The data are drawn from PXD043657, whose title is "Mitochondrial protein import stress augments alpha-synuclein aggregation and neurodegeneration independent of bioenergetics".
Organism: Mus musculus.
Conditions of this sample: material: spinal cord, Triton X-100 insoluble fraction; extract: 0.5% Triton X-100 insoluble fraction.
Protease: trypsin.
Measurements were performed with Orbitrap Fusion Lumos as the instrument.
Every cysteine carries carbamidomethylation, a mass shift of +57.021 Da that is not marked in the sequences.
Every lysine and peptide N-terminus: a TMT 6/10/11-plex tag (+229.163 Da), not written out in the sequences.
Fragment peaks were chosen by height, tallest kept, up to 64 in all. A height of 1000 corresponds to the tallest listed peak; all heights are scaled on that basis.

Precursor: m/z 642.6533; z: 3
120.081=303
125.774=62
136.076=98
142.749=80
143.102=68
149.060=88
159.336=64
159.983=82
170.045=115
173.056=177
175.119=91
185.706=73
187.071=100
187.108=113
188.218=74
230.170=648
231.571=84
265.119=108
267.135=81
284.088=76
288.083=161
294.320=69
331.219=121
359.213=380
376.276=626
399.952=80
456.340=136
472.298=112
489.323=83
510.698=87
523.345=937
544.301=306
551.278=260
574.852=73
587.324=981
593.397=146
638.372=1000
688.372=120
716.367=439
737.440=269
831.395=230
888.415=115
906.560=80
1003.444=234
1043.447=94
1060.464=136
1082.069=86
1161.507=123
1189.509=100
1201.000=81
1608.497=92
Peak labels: 638.372 = y3, 587.324 = b3, 523.345 = y2, 230.170 = whole tag, 376.276 = y1, 716.367 = b4, 359.213 = b1, 120.081 = immonium F, 737.440 = y4, 1003.444 = b7, 831.395 = b5, 173.056 = internal-N(+0.98)G, 288.083 = internal-N(+0.98)GD, 1060.464 = b8, 1161.507 = a9, 331.219 = a1, 688.372 = a4, 888.415 = b6, 472.298 = b2, 187.071 = internal-GE, 1189.509 = b9, 1043.447 = b8-NH3
Match: ELDEN(+0.98)GDGEVDFK, probability 99%
Mods: deamidation on N5; Monoisotopic mass: 1924.9308 Da; Precursor error: +3.8 ppm; Backbone bonds with an ion: 12 of 12; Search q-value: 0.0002; Protein match: Protein S100-A1 (S100a1, P56565); Protein positions: 61-73; Protein's organism: Mus musculus; Measured neutral mass: 1924.938 Da